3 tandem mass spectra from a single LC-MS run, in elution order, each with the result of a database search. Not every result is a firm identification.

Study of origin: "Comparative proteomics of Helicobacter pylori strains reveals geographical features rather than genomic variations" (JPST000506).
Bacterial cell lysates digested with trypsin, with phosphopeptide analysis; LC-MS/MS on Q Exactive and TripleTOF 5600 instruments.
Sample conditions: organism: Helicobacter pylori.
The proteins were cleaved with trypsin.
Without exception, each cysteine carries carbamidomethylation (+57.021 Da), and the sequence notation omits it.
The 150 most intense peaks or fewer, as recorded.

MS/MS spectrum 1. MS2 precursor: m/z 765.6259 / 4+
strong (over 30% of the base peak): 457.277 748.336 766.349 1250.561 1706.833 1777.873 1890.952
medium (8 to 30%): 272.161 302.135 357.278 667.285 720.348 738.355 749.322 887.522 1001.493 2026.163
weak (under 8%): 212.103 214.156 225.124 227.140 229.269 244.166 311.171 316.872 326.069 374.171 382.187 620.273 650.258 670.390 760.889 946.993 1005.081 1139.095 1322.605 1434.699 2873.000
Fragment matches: 457.277: y4, 760.889: y13++, 1706.833: y15 +GE, 1777.873: y16 +A, 1890.952: y17 +L, 302.135: b3 +SVD, 1001.493: y18-NH3++, 212.103: internal PN, 311.171: internal PNV
Potential peptides:
#1 SVDMGFFSGIQLAGETFQSTLRDDPNVK, uncertain, 60%

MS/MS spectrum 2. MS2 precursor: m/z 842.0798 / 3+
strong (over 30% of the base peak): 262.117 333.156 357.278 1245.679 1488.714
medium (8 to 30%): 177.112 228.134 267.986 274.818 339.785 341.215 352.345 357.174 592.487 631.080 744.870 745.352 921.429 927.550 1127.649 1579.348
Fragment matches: 921.429: y7, 1488.714: y12, 744.870: y12++, 262.117: b2 +FN, 333.156: b3 +A, 357.174: internal LEN
Potential peptides:
#1 FNAFLENLSPLDLENFFNHSR, uncertain, 60%

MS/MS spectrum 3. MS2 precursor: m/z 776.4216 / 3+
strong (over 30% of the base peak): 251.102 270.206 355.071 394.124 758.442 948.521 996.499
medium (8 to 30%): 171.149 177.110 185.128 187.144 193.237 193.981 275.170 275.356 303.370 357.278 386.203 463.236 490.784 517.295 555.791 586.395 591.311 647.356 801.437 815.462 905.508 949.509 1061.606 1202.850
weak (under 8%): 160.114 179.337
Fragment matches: 275.170: y2 +QK, 517.295: y4 +IE, 758.442: y7 +GAI, 905.508: y8 +F, 996.499: b10, 386.203: y3-H2O
Potential peptides:
#1 TPIAQEEVGALALEFGAIIEQK, uncertain, 60%